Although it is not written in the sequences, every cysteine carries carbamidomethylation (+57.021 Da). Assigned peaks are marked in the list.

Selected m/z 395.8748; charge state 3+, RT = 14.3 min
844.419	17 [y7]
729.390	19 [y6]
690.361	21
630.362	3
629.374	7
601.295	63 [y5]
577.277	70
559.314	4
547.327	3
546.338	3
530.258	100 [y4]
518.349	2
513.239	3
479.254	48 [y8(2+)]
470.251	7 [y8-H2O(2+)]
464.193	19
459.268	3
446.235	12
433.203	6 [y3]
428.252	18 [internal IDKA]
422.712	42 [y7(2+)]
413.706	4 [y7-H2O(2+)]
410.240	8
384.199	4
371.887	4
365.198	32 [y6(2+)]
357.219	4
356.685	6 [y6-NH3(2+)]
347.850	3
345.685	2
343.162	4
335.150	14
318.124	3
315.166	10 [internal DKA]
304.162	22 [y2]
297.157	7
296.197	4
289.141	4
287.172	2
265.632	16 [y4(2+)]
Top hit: DLIDKAPEER
Chance of being right: 99%
Modified residues: none
Calculated monoisotopic mass: 1184.6037 Da
Precursor mass error: -1.0 ppm
Bond coverage: 7 of 9
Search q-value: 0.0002
Neutral mass: 1184.603 Da

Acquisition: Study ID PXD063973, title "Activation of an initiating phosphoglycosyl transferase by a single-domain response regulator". The sample was sourced from Myxococcus xanthus DK 1622. Experimental condition: strain: DK1622 background; material: cells. Proteolysis was carried out with trypsin. MS2 spectra: HCD, acquired on Orbitrap Exploris 480.